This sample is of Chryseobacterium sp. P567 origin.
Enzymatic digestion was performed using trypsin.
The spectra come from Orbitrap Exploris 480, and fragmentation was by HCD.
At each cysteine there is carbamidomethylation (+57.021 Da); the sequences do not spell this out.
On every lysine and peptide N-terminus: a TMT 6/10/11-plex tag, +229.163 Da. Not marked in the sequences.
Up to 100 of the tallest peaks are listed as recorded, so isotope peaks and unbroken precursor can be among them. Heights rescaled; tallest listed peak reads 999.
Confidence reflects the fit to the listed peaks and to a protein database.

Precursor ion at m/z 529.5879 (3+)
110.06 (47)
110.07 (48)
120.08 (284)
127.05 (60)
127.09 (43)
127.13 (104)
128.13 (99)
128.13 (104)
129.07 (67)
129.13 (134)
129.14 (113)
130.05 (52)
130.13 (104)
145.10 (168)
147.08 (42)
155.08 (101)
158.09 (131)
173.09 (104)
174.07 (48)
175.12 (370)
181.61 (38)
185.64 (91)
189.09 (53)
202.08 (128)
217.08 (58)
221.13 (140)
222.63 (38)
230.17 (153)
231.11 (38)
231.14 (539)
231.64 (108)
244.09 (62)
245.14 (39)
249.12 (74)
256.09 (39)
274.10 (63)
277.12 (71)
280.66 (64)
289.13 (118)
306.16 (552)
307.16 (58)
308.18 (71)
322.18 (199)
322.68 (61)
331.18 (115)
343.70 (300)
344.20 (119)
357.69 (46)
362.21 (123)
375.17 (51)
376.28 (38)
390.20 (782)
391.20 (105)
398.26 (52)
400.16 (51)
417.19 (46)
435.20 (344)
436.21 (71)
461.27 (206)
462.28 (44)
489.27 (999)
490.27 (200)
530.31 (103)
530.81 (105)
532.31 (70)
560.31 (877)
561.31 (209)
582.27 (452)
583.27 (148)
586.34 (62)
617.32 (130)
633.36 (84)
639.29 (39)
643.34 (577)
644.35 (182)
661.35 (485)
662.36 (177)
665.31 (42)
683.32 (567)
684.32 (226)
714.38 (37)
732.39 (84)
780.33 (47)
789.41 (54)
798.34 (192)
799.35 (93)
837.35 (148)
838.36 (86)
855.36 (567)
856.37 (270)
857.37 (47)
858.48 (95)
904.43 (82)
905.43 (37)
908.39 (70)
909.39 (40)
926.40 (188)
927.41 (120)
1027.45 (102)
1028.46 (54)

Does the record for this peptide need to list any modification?
None to report.

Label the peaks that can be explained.
120.08 is Imm-F; 127.13 is tag reporter; 128.13 is tag reporter; 128.13 is tag reporter; 129.07 is AG internal; 129.13 is tag reporter; 129.14 is tag reporter; 130.13 is tag reporter; 145.10 is AT-CO internal; 155.08 is AT-H2O internal; 158.09 is y1-NH3; 173.09 is AT internal; 175.12 is y1; 189.09 is DT-CO internal; 217.08 is DT internal; 221.13 is TF-CO internal; 230.17 is whole tag; 231.11 is TF-H2O internal; 244.09 is AGD internal; 249.12 is TF internal; 256.09 is GDT-H2O internal; 274.10 is GDT internal; 277.12 is FE internal; 289.13 is y2-NH3; 306.16 is y2; 307.16 is y2 M+1; 362.21 is a1; 390.20 is b1; 391.20 is b1 M+1; 417.19 is y3-H2O; 435.20 is y3; 436.21 is y3 M+1; 461.27 is a2; 462.28 is a2 M+1; 489.27 is b2; 490.27 is b2 M+1; 532.31 is a3; 560.31 is b3; 561.31 is b3 M+1; 582.27 is y4; 583.27 is y4 M+1; 633.36 is a4; 643.34 is b4-H2O; 644.35 is b4-H2O M+1; 661.35 is b4; 662.36 is b4 M+1; 665.31 is y5-H2O; 683.32 is y5; 684.32 is y5 M+1; 714.38 is b5-H2O; 732.39 is b5; 780.33 is y6-H2O; 789.41 is b6; 798.34 is y6; 799.35 is y6 M+1; 837.35 is y7-H2O; 838.36 is y7-H2O M+1; 855.36 is y7; 856.37 is y7 M+1; 857.37 is y7 M+2; 908.39 is y8-H2O; 909.39 is y8-H2O M+1; 926.40 is y8; 927.41 is y8 M+1; 1027.45 is y9; 1028.46 is y9 M+1

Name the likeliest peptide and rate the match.
1. CVATAGDTFEMR | 99%

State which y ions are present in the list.
y1, y2, y3, y4, y5, y6, y7, y8 and y9.

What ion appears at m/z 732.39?
m/z 732.39: b5, the first 5 residues (CVATA), charge 1+.

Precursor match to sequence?
A theoretical m/z of 529.5883 puts the error at -0.8 ppm.

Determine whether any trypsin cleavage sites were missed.
No site was missed.